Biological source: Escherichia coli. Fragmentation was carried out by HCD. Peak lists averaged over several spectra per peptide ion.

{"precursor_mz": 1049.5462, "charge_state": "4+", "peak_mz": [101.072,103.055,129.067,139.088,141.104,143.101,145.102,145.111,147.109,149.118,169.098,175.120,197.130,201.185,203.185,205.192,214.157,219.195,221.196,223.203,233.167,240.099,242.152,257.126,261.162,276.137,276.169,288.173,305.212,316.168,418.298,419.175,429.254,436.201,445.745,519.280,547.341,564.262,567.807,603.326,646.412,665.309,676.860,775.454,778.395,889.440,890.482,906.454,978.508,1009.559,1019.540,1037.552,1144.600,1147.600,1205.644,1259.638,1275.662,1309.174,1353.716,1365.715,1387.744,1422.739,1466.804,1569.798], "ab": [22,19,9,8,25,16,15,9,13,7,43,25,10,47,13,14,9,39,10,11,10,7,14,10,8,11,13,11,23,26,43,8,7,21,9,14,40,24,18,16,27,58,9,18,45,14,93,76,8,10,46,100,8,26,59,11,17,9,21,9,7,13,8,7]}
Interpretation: [iTRAQ8plex]-IEVEDFPAFILVDDK[iTRAQ8plex]GNDFFQQIQLTQC[Carbamidomethyl]TR (almost certain, 99%)
Mods: an iTRAQ 8-plex tag on the N-terminus, an iTRAQ 8-plex tag on K15 and carbamidomethylation on C28; Calculated monoisotopic mass: 4194.1557 Da; Matched intensity: 72%; Protein's organism: Escherichia coli
Peak assignments: 101.072: imm. Q; 141.104: internal PA-CO; 169.098: internal PA; 175.120: y1; 214.157: internal QI-CO; 233.167: internal FI-CO; 242.152: internal QI; 257.126: internal QQ; 261.162: internal FI; 276.137: internal FQ; 276.169: y2; 305.212: intact tag; 316.168: internal FPA; 418.298: b1; 419.175: y3-NH3; 429.254: internal PAFI; 436.201: y3; 547.341: b2; 564.262: y4; 646.412: b3; 665.309: y5; 775.454: b4; 778.395: y6; 890.482: b5; 906.454: y7; 1009.559: a6; 1019.540: y8; 1037.552: b6; 1144.600: y16++; 1147.600: y9; 1205.644: b8; 1259.638: y18++; 1275.662: y10; 1309.174: y19++; 1365.715: y20++; 1422.739: y11; 1569.798: y12